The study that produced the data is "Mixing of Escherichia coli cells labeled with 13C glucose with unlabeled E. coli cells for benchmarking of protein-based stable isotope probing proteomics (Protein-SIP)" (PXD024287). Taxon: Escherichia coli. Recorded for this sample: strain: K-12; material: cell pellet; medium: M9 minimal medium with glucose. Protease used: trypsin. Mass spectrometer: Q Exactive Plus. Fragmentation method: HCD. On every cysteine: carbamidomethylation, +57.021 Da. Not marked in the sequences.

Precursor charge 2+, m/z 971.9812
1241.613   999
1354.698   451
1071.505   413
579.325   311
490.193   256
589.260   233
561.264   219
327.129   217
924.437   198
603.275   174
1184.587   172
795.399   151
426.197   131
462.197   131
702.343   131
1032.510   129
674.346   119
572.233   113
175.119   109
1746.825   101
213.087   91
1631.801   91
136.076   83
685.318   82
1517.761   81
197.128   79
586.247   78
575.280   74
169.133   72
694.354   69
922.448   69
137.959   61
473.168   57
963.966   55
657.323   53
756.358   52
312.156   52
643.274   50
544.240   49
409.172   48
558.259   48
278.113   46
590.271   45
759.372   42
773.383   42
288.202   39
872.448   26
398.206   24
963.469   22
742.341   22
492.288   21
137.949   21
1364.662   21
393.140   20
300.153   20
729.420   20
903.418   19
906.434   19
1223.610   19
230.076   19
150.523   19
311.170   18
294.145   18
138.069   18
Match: VPDNYIGLFETDSGFLR - 0.99
Modifications: none
Molecular formula: C89H131N21O28
Mass error: +0.3 ppm
Share of listed intensity explained: 84%
Bonds covered: 15 of 16
Source protein: N-methyl-L-tryptophan oxidase (solA, P58523)
Peak assignments: y11 1241.613 | y12 1354.698 | y9 1071.505 | y5 579.325 | internal PDNY 490.193 | b5 589.260 | a5 561.264 | internal PDN 327.129 | y8 924.437 | internal PDNYI 603.275 | y10 1184.587 | y7 795.399 | b4 426.197 | b6 702.343 | a6 674.346 | b5-NH3 572.233 | y1 175.119 | y15 1746.825 | internal PD 213.087 | y14 1631.801 | Y immonium 136.076 | b6-NH3 685.318 | y13 1517.761 | b2 197.128 | a2 169.133 | y6 694.354 | y16 2+ 922.448 | b3 312.156 | b4-NH3 409.172 | internal NY 278.113 | b7 759.372 | y2 288.202 | b8 872.448 | precursor-NH3 2+ 963.469 | b7-NH3 742.341 | y4 492.288 | internal DNY 393.140 | y8-H2O 906.434 | y11-H2O 1223.610 | internal DN 230.076 | b3-H2O 294.145